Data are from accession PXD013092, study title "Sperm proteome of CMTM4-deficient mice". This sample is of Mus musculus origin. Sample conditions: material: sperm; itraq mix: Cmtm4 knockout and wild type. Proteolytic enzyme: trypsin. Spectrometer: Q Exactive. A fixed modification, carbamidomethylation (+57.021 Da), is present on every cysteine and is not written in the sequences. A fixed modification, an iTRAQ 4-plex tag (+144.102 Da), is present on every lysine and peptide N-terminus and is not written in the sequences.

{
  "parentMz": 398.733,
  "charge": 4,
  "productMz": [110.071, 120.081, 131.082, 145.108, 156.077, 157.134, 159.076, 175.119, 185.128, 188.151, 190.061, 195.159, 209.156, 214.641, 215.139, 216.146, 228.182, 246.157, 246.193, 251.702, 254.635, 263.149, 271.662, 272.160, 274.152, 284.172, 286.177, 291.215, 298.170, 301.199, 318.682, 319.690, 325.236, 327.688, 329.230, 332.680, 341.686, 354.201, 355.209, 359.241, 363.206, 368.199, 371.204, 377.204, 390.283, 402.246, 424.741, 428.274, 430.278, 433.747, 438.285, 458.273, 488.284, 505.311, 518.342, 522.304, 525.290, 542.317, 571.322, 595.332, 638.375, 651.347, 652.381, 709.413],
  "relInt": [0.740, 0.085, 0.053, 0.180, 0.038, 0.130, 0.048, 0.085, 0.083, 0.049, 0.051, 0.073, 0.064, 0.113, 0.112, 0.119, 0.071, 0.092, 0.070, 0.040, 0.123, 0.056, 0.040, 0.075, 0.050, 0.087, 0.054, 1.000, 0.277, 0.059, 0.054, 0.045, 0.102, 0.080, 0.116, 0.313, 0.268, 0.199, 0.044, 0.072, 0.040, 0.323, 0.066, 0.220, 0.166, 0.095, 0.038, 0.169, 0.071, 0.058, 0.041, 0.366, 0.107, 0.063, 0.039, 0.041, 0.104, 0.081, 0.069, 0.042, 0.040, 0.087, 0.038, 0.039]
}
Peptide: ALEHSALAINHK
Reliability: secure, 99%
PTMs: only the fixed ones; Elemental formula: C65[13C]6H118N20[15N]2O19; Cleavages seen: 10 of 11; Precursor neutral mass: 1590.903 Da; Residues the ladder does not order: A8-I9
Annotation:
  110.071 imm. H
  131.082 int(SA-CO)
  145.108 cleaved tag
  157.134 int(AL-CO)
  159.076 int(SA)
  185.128 int(AL)
  188.151 a1+
  214.641 y2++
  216.146 b1+
  263.149 y3-NH3++
  271.662 y3++
  272.160 int(SAL)
  291.215 y1+
  298.170 b4++
  319.690 y4-NH3++
  329.230 b2+
  332.680 b5-H2O++
  341.686 b5++
  355.209 y5-NH3++
  368.199 b6-H2O++
  377.204 b6++
  424.741 b7-H2O++
  428.274 y2+
  430.278 a3+
  433.747 b7++
  458.273 b3+
  525.290 y3-NH3+
  542.317 y3+
  595.332 b4+
  638.375 y4-NH3+
  709.413 y5-NH3+